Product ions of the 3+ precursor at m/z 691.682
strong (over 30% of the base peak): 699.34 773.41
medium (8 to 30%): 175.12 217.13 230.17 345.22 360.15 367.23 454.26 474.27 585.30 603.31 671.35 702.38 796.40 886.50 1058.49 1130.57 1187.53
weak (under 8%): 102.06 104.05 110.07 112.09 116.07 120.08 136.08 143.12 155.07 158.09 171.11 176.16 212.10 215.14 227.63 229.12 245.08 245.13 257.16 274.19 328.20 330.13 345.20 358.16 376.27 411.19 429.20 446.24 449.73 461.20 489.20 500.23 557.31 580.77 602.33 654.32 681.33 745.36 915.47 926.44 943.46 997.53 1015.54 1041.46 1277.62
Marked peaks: 175.12 (y1 +R), 274.19 (y2 +V), 345.22 (y3 +A), 474.27 (y4 +E), 603.31 (y5 +E), 702.38 (y6 +V), 773.41 (y7 +A), 886.50 (y8 +I), 1015.54 (y9 +E), 1130.57 (y10 +D), 1277.62 (y11 +F), 367.23 (b1 +[TMT6plex]-H), 454.26 (b2 +S), 227.63 (b2^2), 585.30 (b3 +M), 699.34 (b4 +N), 796.40 (b5 +P), 943.46 (b6 +F), 1058.49 (b7 +D), 1187.53 (b8 +E), 158.09 (y1-NH3), 257.16 (y2-NH3), 328.20 (y3-NH3), 997.53 (y9-H2O), 681.33 (b4-H2O), 926.44 (b6-NH3), 1041.46 (b7-NH3), 557.31 (a3), 671.35 (a4), 915.47 (a6), 143.12 (internal-AV-CO), 171.11 (internal-AV), 212.10 (internal-NP), 217.13 (internal-PF-CO), 229.12 (internal-VE), 245.08 (internal-DE), 245.13 (internal-PF), 330.13 (internal-EEA), 358.16 (internal-DEI), 360.15 (internal-PFD), 429.20 (internal-DEIA), 489.20 (internal-PFDE), 102.06 (E immonium), 104.05 (M immonium), 110.07 (H immonium), 112.09 (R-NH3 immonium), 120.08 (F immonium), 230.17 (tag ion)
Best candidate: [TMT6plex]-HSMNPFDEIAVEEAVR
Chance of being right: 99%
Modifications: a TMT 6/10/11-plex tag on the N-terminus; Intensity explained: 92%; Protein: Electron transfer flavoprotein subunit beta (NEMVEDRAFT_v1g192806, A7SRQ1); Protein positions: 36-51; Taxon: Nematostella vectensis; Order taken from the database: none

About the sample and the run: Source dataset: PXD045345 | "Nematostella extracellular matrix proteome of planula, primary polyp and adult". Derived from Nematostella vectensis. Sample conditions: material: decellularized mesoglea (extracellular matrix). The enzyme used for digestion was trypsin. Acquisition instrument: Q Exactive.